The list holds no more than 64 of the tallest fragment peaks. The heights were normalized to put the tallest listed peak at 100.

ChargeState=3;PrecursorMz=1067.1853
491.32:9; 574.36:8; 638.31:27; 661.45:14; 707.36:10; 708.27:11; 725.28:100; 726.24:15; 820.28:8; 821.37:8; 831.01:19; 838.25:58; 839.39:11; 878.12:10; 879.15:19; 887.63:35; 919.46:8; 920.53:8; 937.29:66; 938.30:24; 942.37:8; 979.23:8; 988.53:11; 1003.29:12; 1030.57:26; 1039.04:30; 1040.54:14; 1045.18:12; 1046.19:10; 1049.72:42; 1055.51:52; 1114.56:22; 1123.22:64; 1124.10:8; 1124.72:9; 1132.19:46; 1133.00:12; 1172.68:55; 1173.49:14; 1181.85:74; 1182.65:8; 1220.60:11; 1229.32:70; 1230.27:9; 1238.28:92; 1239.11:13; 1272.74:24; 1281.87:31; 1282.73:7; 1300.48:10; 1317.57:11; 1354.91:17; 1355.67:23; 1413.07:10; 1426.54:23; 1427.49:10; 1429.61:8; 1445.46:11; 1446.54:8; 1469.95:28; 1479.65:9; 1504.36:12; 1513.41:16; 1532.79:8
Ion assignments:
m/z 491.32: y4
m/z 638.31: y5 +M(+15.99)
m/z 725.28: y6 +S
m/z 838.25: y7 +L
m/z 937.29: y8 +V
m/z 1426.54: y13
m/z 878.12: y16^2 +SQI
m/z 942.37: y17^2 +Q
m/z 1479.65: y25^2
m/z 1317.57: b10
m/z 1445.46: b11 +Q
m/z 1532.79: b12 +S
m/z 831.01: b13^2 +Q
m/z 887.63: b14^2 +I
m/z 988.53: b16^2 +SD
m/z 1039.04: b17^2 +T
m/z 1132.19: b19^2 +SV
m/z 1181.85: b20^2 +V
m/z 1238.28: b21^2 +L
m/z 1281.87: b22^2 +S
m/z 1355.67: b23^2 +M(+15.99)
m/z 1413.07: b24^2 +D
m/z 1469.95: b25^2 +N
m/z 1513.41: b26^2 +S
m/z 820.28: y7-H2O
m/z 1300.48: b10-NH3
m/z 1172.68: b20-H2O^2
m/z 1229.32: b21-H2O^2
m/z 1272.74: b22-H2O^2
m/z 1504.36: b26-H2O^2
m/z 1123.22: y10 or b19-H2O^2
m/z 726.24: y6 M+1
m/z 839.39: y7 M+1
m/z 938.30: y8 M+1
m/z 1427.49: y13 M+1
m/z 1446.54: b11 M+1
Call: QLYEEEIRE(+14.02)LQSQISDTSVVLSM(+15.99)DNSR - 20%; QLYEE(+14.02)EIRELQSQISDTSVVLSM(+15.99)DNSR - 20%; QLYEEE(+14.02)IRELQSQISDTSVVLSM(+15.99)DNSR - 20%; QLYE(+14.02)EEIRELQSQISDTSVVLSM(+15.99)DNSR - 20%
Too few site-determining ions to place the modification firmly.
Observed mass: 3198.534 Da

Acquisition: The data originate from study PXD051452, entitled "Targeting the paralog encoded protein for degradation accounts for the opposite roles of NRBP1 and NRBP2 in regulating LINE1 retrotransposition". The sample was prepared from Homo sapiens. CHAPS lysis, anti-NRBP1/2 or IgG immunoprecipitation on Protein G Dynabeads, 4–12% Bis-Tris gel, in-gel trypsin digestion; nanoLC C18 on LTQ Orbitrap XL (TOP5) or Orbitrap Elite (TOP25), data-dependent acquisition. Recorded for this sample: strain: MCF-7; material: cells; extract: immunoprecipitate, in-gel trypsin digest. Digestion protease: trypsin. Expect fragment mass errors of up to 0.5 m/z.